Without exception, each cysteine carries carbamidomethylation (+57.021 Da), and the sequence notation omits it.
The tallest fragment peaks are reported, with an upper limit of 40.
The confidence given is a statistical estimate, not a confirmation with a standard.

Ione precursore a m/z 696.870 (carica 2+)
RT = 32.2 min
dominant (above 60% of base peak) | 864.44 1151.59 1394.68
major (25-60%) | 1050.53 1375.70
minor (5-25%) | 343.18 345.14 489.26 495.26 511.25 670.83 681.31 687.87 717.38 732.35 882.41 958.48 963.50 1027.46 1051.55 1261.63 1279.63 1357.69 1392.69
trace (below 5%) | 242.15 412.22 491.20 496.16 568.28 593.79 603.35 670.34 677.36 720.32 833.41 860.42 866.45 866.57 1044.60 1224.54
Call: LQTSVFDLAAEAK (prob. 0.99)
Mods: none
Elemental formula: C62H101N15O21
Monoisotopic mass: 1391.7296 Da
Matched intensity: 50%
Protein: Large ribosomal subunit protein uL4m (PDIGIT_LOCUS5420, A0A9W4UCC9)
Observed mass: 1391.725 Da
Marked peaks: 489.26 (y5), 717.38 (y7), 864.44 (y8), 963.50 (y9), 1050.53 (y10), 1151.59 (y11), 1279.63 (y12), 242.15 (b2), 1261.63 (y12-H2O), 412.22 (b4-H2O), 958.48 (b9-NH3), 687.87 (p-H2O 2+)

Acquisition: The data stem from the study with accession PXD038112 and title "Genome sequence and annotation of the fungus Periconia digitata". Origin (species): Periconia digitata. Cleavage enzyme: trypsin. Data acquired on timsTOF Pro.